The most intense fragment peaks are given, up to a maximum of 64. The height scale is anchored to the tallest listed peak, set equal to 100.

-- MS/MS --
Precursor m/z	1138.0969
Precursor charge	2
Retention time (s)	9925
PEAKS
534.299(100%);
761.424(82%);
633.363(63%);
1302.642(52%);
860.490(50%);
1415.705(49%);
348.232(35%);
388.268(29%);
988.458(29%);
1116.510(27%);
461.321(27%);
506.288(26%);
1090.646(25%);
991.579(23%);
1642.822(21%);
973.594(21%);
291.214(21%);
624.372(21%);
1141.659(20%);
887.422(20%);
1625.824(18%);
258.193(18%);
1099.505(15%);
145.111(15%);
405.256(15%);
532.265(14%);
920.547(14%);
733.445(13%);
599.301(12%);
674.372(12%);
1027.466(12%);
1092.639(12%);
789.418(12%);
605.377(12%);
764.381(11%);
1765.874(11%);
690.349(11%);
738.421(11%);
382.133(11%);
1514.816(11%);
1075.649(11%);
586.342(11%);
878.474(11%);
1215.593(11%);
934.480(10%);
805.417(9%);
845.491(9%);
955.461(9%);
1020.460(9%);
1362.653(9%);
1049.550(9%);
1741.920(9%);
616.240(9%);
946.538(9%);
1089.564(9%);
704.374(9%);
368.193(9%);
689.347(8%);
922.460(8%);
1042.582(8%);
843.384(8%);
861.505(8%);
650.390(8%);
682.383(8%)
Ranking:
1. [iTRAQ4plex]-LFEVQVLSVQTC[Methylthio]NYLGK[iTRAQ4plex] 99%
Modifications: an iTRAQ 4-plex tag on the N-terminus, methylthio (MMTS) blocking on C12 and an iTRAQ 4-plex tag on K17
Formula: C97[13C]6H167N23[15N]2O28S2
Theoretical neutral mass: 2274.1996 Da
Bonds covered: 16 of 16
Protein match: Large ribosomal subunit protein uL23 (rplW, B5ELY1)
Residues: 49-65
Precursor neutral mass: 2274.179 Da
Fragment assignments:
mz,ion
258.193,b1
291.214,y1
348.232,y2
405.256,b2
461.321,y3
534.299,b3
599.301,y9-H2O++
605.377,a4
624.372,y4
633.363,b4
738.421,y5
761.424,b5
860.490,b6
887.422,y6
973.594,b7
988.458,y7
1042.582,b8-H2O
1099.505,y8-NH3
1116.510,y8
1141.659,b9-H2O
1215.593,y9
1302.642,y10
1415.705,y11
1625.824,y13-NH3
1642.822,y13
1741.920,y14

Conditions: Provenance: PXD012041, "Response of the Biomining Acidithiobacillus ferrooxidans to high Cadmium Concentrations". Taxonomy: Acidithiobacillus ferrooxidans ATCC 53993. The study asks how the biomining acidophile Acidithiobacillus ferrooxidans ATCC 53993 copes with high cadmium concentrations. Cells grown without cadmium, cells adapted to 100 mM CdSO4 and cells given a 60 min shock in 75 mM CdSO4 were compared by iTRAQ 4-plex quantitative proteomics. The three labelled samples were pooled into one mix, which was injected three times as technical replicates. Sample conditions: strain: ATCC 53993; material: cells; itraq mix: control (114), adapted to 100 mM CdSO4 (115), 60 min shock in 75 mM CdSO4 (116). Cleaved with trypsin. Spectrometer: TripleTOF 5600.